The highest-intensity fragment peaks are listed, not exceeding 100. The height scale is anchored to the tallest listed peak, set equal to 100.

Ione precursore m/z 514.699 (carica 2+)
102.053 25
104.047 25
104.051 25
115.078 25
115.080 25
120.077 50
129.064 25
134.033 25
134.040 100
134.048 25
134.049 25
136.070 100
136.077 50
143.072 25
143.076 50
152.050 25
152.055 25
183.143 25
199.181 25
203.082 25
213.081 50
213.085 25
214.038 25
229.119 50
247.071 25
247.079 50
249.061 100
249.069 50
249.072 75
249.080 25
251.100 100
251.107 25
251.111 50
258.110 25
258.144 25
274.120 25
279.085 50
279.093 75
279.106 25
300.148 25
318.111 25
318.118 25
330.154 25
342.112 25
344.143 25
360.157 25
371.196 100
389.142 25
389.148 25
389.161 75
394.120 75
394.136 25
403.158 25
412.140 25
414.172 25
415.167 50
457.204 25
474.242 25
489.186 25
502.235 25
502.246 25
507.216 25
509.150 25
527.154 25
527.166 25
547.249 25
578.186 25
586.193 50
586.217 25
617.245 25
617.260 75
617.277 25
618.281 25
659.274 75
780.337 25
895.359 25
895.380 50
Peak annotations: 249.07 [y2], 394.12 [y3-H2O], 617.26 [b6], 136.08 [Y immonium], 104.05 [M immonium], 274.12 [b3], 389.15 [b4], 412.14 [y3], 474.24 [a5], 502.24 [b5], 509.15 [y4-H2O], 527.17 [y4], 780.34 [b7], 895.36 [b8]
Peptide: AAMDLDYDD
Certainty: 98%
Modified residues: none; Formula: C42H61N9O19S; Share of listed intensity explained: 18%; Bonds covered: 6 of 8; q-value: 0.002; Protein: Plastid lipid-associated protein/fibrillin conserved domain-containing protein (CHLRE_02g143667v5, A0A2K3E4L0); Residues: 410-418; Protein's organism: Chlamydomonas reinhardtii; Measured neutral mass: 1027.383 Da; Stretches of unproven order: A1-M3

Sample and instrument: Species of origin: Chlamydomonas reinhardtii. The protease used was trypsin. Acquisition was done on TripleTOF 5600.